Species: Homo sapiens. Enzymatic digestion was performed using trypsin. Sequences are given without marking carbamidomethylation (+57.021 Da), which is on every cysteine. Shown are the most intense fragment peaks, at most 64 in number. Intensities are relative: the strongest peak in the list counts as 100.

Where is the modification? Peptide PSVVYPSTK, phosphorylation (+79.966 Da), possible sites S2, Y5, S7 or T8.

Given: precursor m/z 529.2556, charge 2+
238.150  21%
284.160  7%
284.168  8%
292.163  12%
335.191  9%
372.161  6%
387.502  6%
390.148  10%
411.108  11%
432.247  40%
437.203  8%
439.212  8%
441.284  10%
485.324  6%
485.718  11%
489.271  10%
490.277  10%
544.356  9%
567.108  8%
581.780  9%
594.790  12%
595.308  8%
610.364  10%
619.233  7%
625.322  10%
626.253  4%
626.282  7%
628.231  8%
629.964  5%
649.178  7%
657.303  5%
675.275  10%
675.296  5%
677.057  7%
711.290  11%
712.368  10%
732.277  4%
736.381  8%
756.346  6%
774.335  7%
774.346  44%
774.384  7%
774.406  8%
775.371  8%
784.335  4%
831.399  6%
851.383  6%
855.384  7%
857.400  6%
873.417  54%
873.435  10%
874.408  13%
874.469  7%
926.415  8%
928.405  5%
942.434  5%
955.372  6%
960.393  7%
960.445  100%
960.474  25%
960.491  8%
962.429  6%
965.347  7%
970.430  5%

The position is Y5, as in PSVVY(ph)PSTK. Localization to Y5 is in line with y3 at 335.191, y4 at 432.247 and b5 at 626.253; localization to S7 is not. A modification at Y5 accounts for y5 at 675.275, y6 at 774.346 and y7 at 873.417, whereas one at S2 does not. On the basis of y3 at 335.191, y4 at 432.247 and b5 at 626.253, the site that fits is Y5, not T8.

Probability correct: 0.99
Peak assignments:
  960.445 y8
  873.417 y7
  774.346 y6
  432.247 y4
  675.275 y5
  335.191 y3
  437.203 y7²⁺
  284.160 b3
  756.346 y6-H2O
  942.434 y8-H2O
  626.253 b5